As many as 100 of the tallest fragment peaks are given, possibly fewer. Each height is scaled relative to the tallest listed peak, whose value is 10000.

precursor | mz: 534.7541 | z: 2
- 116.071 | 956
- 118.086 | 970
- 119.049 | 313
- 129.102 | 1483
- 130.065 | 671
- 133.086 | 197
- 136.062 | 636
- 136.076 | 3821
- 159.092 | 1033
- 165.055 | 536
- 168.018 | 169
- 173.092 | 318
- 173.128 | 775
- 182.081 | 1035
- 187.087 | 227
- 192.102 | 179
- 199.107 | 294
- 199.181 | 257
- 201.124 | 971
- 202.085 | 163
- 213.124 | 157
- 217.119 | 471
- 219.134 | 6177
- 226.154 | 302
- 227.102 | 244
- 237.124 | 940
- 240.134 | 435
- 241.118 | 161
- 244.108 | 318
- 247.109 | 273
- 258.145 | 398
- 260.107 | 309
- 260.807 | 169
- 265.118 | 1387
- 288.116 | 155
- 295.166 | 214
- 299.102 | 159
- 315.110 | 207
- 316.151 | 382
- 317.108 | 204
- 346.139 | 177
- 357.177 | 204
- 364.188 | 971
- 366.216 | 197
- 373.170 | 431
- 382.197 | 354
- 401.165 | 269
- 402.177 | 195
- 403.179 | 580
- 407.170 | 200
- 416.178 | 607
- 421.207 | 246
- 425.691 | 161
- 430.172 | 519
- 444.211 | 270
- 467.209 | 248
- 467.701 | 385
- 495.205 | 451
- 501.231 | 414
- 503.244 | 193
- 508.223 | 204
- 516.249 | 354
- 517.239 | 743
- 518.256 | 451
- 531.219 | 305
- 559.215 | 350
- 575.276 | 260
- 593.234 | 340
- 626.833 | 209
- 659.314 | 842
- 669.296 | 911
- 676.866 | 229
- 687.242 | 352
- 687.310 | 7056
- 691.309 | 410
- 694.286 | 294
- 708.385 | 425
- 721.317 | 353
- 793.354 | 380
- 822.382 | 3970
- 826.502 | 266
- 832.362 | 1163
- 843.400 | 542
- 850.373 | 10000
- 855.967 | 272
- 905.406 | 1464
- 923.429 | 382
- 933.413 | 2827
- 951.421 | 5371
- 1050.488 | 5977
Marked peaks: 118.09 -> y(1); 136.08 -> immonium Y; 159.09 -> immonium W; 201.12 -> y(2)-18; 219.13 -> y(2); 237.12 -> internal YT-28; 240.13 -> b(2)-18; 241.12 -> b(2)-17; 244.11 -> internal GW; 247.11 -> internal YT-18; 258.15 -> b(2); 265.12 -> internal YT; 364.19 -> y(3)-18; 373.17 -> b(3); 382.20 -> y(3); 407.17 -> internal GWY; 425.69 -> b(7)^2; 430.17 -> internal DAGW; 444.21 -> b(4); 467.21 -> b(8)-18^2; 467.70 -> b(8)-17^2; 501.23 -> b(5); 508.22 -> internal GWYT; 659.31 -> a(6); 669.30 -> b(6)-18; 687.31 -> b(6); 793.35 -> y(7)-18; 822.38 -> a(7); 832.36 -> b(7)-18; 850.37 -> b(7); 923.43 -> a(8); 933.41 -> b(8)-18; 951.42 -> b(8)
What it could be:
1. KEDAGWYTV (prob. 99%)
Modified residues: none; Error: +1.2 ppm; Share of listed intensity explained: 66%; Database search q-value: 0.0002; Organism: Homo sapiens

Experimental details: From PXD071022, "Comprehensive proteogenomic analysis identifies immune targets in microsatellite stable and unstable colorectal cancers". Material from Homo sapiens was analysed. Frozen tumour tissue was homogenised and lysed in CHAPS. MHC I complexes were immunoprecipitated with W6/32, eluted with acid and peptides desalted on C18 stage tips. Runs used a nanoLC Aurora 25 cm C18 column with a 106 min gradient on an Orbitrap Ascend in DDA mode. Conditions of this sample: material: primary tumor tissue (large intestine); clinical group: mucinous adenocarcinoma; extract: HLA class I peptides (W6/32 immunoprecipitation). Protease digestion: not performed. Run on Orbitrap Ascend.